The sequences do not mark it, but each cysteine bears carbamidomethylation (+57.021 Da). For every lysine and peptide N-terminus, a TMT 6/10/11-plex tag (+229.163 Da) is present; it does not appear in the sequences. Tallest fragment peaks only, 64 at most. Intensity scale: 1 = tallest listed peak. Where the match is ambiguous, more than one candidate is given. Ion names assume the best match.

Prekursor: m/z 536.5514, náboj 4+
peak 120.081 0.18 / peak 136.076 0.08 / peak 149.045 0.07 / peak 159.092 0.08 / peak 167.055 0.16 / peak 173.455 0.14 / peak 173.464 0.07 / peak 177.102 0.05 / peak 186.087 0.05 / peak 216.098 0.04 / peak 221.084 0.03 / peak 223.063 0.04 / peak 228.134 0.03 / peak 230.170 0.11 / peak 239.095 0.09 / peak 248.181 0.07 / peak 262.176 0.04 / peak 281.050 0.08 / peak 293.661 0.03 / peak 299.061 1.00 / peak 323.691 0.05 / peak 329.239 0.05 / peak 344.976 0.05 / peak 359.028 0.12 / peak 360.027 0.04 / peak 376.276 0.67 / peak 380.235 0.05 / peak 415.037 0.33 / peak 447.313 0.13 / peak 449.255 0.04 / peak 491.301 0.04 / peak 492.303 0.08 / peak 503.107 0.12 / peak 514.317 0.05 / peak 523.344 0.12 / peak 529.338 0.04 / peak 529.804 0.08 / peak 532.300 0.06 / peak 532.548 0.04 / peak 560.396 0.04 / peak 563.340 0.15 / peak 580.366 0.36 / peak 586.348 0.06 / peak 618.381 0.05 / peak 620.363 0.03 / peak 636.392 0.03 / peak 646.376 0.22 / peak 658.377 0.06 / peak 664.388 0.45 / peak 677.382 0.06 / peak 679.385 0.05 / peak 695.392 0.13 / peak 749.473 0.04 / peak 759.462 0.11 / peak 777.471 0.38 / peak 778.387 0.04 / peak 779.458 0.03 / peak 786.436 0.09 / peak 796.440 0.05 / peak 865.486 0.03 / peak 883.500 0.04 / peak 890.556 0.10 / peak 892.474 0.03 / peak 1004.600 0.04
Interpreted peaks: Imm-F = 120.081, Imm-Y = 136.076, internal NA = 186.087, internal TN = 216.098, internal LN = 228.134, cleaved tag = 230.170, y2++ = 262.176, b1 = 329.239, y1 = 376.276, b2 = 492.303, y2 = 523.344, b3 = 563.340, y3 = 580.366, a4 = 636.392, b4-H2O = 646.376, b4 = 664.388, y4-H2O = 677.382, y4 = 695.392, a5 = 749.473, b5-H2O = 759.462, b5 = 777.471, y5 = 796.440, b6 = 890.556, y6-H2O = 892.474, b7 = 1004.600
Top hit: VYATILNAGTNTDGFK
Confidence in the match: firm, 99%
Modified residues: only the fixed ones
Calculated mass: 2142.1727 Da
Mass error: +1.8 ppm
Explained intensity: 50%
Bond coverage: 12 of 15
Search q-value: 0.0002
Protein: Fatty acid synthase (FASN, P49327)
Location: 242-257
Protein's organism: Homo sapiens
Observed mass: 2142.176 Da
Order taken from the database: A8-N11

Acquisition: Source species: Homo sapiens. The sample: material: sperm from semen; clinical group: normal. Peptides were produced with trypsin as the protease. Instrument = Orbitrap Fusion; fragmentation = HCD.